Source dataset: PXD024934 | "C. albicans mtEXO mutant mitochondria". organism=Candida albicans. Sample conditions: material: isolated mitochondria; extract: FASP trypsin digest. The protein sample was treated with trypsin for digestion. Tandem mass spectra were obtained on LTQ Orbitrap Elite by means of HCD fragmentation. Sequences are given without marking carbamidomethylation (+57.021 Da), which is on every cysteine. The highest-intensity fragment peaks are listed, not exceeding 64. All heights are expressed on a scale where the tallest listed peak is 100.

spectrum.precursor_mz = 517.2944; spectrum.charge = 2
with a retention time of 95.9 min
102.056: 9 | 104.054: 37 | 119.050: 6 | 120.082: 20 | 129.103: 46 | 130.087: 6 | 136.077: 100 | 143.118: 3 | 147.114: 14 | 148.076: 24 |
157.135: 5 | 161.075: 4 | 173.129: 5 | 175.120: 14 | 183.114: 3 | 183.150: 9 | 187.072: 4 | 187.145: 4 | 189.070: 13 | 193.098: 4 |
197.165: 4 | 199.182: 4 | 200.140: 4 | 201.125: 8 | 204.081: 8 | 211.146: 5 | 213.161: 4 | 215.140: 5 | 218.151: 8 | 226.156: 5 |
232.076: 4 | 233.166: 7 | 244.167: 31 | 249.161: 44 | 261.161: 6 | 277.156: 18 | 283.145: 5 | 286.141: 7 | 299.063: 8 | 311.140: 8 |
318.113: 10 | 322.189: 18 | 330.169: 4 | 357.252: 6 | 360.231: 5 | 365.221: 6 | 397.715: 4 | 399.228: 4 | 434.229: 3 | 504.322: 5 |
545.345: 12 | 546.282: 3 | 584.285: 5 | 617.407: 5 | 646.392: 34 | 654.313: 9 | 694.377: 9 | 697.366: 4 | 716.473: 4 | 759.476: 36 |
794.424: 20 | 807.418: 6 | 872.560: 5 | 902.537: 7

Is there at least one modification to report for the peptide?
No.

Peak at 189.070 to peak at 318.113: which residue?
The two peaks differ by 129.043; this matches glutamate (E), residue mass 129.043.

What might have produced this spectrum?
  MGEVIFLPK [99%]

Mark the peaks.
102.056: immonium E
104.054: immonium M
120.082: immonium F
129.103: y1-H2O
130.087: y1-NH3
147.114: y1
161.075: a2
189.070: b2
226.156: y2-H2O
244.167: y2
286.141: int. GEV
318.113: b3
357.252: y3
360.231: int. VIF
399.228: int. GEVI
504.322: y4
617.407: y5
716.473: y6
902.537: y8